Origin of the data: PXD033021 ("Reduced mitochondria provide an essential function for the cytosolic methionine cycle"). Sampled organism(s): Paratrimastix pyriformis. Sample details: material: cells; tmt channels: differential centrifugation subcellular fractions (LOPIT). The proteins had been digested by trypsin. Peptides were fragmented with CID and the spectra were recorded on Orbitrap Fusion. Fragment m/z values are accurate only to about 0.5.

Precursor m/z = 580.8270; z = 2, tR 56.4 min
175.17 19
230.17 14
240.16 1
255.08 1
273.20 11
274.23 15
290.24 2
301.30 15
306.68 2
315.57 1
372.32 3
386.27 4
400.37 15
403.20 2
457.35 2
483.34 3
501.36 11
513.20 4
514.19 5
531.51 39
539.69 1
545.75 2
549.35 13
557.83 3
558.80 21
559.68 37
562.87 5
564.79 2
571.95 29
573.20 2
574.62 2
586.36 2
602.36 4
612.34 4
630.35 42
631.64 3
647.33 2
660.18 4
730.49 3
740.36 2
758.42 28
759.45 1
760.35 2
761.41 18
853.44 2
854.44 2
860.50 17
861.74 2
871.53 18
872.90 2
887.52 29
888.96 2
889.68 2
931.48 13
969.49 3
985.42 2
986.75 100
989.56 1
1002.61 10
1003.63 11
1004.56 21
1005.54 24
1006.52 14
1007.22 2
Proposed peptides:
* [+229.1629]-AVTEQLDR | 99%
Modified residues: a TMT 6/10/11-plex tag on the N-terminus
Chemical formula: C46[13C]4H86N13[15N]O17
Calculated monoisotopic mass: 1159.6400 Da
Mass error: -0.5 ppm
Bonds covered: 7 of 7
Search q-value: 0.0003
Protein match: Armadillo-type protein (PAPYR_1914, A0ABQ8URK1)
Residues: 18-25
Species: Paratrimastix pyriformis
Measured neutral mass: 1159.639 Da
Residues the ladder does not order: none
Peak identities:
175.17 19 y1
230.17 14 n/a
240.16 1 n/a
255.08 1 n/a
273.20 11 y2-NH3 or a1
274.23 15 n/a
290.24 2 y2
301.30 15 b1
306.68 2 n/a
315.57 1 n/a
372.32 3 a2
386.27 4 y3-NH3
400.37 15 b2
403.20 2 n/a
457.35 2 n/a
483.34 3 b3-H2O
501.36 11 b3
513.20 4 y4-H2O
514.19 5 n/a
531.51 39 y4
539.69 1 n/a
545.75 2 n/a
549.35 13 n/a
557.83 3 n/a
558.80 21 n/a
559.68 37 n/a
562.87 5 n/a
564.79 2 n/a
571.95 29 parent-H2O²⁺
573.20 2 n/a
574.62 2 n/a
586.36 2 n/a
602.36 4 a4
612.34 4 b4-H2O
630.35 42 b4
631.64 3 n/a
647.33 2 n/a
660.18 4 n/a
730.49 3 a5
740.36 2 n/a
758.42 28 b5
759.45 1 b5+i
760.35 2 n/a
761.41 18 y6
853.44 2 n/a
854.44 2 n/a
860.50 17 y7
861.74 2 n/a
871.53 18 b6
872.90 2 n/a
887.52 29 n/a
888.96 2 n/a
889.68 2 n/a
931.48 13 n/a
969.49 3 b7-NH3
985.42 2 n/a
986.75 100 b7
989.56 1 n/a
1002.61 10 n/a
1003.63 11 n/a
1004.56 21 n/a
1005.54 24 n/a
1006.52 14 n/a
1007.22 2 n/a